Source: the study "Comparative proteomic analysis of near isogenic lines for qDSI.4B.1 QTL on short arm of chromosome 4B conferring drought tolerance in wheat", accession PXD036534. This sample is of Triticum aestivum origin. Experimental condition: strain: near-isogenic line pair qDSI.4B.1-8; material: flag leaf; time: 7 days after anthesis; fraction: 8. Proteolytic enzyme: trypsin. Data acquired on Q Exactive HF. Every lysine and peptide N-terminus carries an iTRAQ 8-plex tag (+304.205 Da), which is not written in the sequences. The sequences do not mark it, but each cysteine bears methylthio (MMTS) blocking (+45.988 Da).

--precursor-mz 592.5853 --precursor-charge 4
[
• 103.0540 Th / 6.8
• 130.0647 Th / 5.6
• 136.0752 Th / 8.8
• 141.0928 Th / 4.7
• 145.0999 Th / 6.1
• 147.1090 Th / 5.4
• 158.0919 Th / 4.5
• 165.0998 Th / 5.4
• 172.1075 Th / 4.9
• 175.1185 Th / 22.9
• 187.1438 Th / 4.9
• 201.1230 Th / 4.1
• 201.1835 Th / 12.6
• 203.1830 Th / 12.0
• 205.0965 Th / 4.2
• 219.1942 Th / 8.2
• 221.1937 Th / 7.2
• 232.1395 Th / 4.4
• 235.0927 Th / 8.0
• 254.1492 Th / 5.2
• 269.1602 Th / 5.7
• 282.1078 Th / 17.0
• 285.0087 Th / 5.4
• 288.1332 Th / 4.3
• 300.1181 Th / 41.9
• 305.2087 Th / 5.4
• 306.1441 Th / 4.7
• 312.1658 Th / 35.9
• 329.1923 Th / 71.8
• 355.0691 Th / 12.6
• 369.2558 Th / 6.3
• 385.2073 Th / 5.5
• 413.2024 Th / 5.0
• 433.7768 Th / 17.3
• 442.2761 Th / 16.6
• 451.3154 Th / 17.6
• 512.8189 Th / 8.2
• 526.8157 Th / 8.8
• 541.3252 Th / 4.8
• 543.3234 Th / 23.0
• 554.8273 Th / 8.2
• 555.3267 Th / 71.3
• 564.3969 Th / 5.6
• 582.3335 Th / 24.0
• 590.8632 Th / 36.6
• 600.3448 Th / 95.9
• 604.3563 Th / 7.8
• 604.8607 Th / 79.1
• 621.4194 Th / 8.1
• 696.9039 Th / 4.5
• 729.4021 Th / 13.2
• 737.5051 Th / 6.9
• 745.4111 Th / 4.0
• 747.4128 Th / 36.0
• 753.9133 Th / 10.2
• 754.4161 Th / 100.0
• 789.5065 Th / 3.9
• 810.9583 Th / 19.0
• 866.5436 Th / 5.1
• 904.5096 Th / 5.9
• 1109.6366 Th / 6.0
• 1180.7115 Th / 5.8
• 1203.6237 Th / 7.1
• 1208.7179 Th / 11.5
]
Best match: KEWGVPSDLFGTLPGR, firm, 99%
PTMs: only the fixed ones; Theoretical neutral mass: 2366.3208 Da; Precursor error: -3.7 ppm; Bonds covered: 14 of 15; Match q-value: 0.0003; From protein: Peroxiredoxin Q, chloroplastic (PRX1, Q5S1S6); Order not fixed by the main ion series: P6-S7
Identified fragments:
[
• 103.0540 Th / 6.8 ?
• 130.0647 Th / 5.6 ?
• 136.0752 Th / 8.8 ?
• 141.0928 Th / 4.7 ?
• 145.0999 Th / 6.1 ?
• 147.1090 Th / 5.4 ?
• 158.0919 Th / 4.5 y1-NH3
• 165.0998 Th / 5.4 y3²⁺
• 172.1075 Th / 4.9 ?
• 175.1185 Th / 22.9 y1
• 187.1438 Th / 4.9 ?
• 201.1230 Th / 4.1 ?
• 201.1835 Th / 12.6 ?
• 203.1830 Th / 12.0 ?
• 205.0965 Th / 4.2 internal-FG
• 219.1942 Th / 8.2 ?
• 221.1937 Th / 7.2 ?
• 232.1395 Th / 4.4 y2
• 235.0927 Th / 8.0 ?
• 254.1492 Th / 5.2 internal-GVP
• 269.1602 Th / 5.7 ?
• 282.1078 Th / 17.0 internal-PSD-H2O
• 285.0087 Th / 5.4 ?
• 288.1332 Th / 4.3 internal-FGT-H2O
• 300.1181 Th / 41.9 internal-PSD
• 305.2087 Th / 5.4 whole tag
• 306.1441 Th / 4.7 internal-FGT
• 312.1658 Th / 35.9 y3-NH3
• 329.1923 Th / 71.8 y3
• 355.0691 Th / 12.6 ?
• 369.2558 Th / 6.3 b1²⁺
• 385.2073 Th / 5.5 ?
• 413.2024 Th / 5.0 internal-PSDL
• 433.7768 Th / 17.3 b2²⁺
• 442.2761 Th / 16.6 y4
• 451.3154 Th / 17.6 ?
• 512.8189 Th / 8.2 ?
• 526.8157 Th / 8.8 b3²⁺
• 541.3252 Th / 4.8 ?
• 543.3234 Th / 23.0 y5
• 554.8273 Th / 8.2 ?
• 555.3267 Th / 71.3 b4²⁺
• 564.3969 Th / 5.6 ?
• 582.3335 Th / 24.0 y6-H2O
• 590.8632 Th / 36.6 ?
• 600.3448 Th / 95.9 y6
• 604.3563 Th / 7.8 ?
• 604.8607 Th / 79.1 b5²⁺
• 621.4194 Th / 8.1 ?
• 696.9039 Th / 4.5 b7²⁺
• 729.4021 Th / 13.2 y7-H2O
• 737.5051 Th / 6.9 b1
• 745.4111 Th / 4.0 b8-H2O²⁺
• 747.4128 Th / 36.0 y7
• 753.9133 Th / 10.2 ?
• 754.4161 Th / 100.0 b8²⁺
• 789.5065 Th / 3.9 ?
• 810.9583 Th / 19.0 b9²⁺
• 866.5436 Th / 5.1 b2
• 904.5096 Th / 5.9 b11-NH3²⁺
• 1109.6366 Th / 6.0 b4
• 1180.7115 Th / 5.8 ?
• 1203.6237 Th / 7.1 ?
• 1208.7179 Th / 11.5 b5
]